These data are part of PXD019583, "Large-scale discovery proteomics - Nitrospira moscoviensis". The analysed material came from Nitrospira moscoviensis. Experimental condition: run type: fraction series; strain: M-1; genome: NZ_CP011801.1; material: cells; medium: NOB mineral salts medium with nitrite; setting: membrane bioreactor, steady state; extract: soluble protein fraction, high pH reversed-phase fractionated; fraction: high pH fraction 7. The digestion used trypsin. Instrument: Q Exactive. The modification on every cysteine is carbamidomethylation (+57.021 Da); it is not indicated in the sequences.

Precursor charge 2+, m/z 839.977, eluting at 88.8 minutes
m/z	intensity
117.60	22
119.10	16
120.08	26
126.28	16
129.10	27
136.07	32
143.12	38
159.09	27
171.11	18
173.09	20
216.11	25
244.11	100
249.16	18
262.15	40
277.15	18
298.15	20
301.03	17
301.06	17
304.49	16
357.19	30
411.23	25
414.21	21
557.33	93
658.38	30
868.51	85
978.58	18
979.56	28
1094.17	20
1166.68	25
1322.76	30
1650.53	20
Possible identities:
1) GWLGVGIQPLTPELAK (highly likely, 90%)
Molecular formula: C79H127N19O21; Intensity explained: 59%; Species: Nitrospira moscoviensis; Order not fixed by the main ion series: G1-W2, G6-Q8, P9-L10, P12-K16
Peak labels: 557.33 [y(5)], 658.38 [y(6)], 868.51 [y(8)], 1166.68 [y(11)], 1322.76 [y(13)], 244.11 [b(2)], 357.19 [b(3)], 414.21 [b(4)], 129.10 [y(1)-18], 216.11 [a(2)], 143.12 [int LG-28], 171.11 [int LG], 159.09 [immonium W]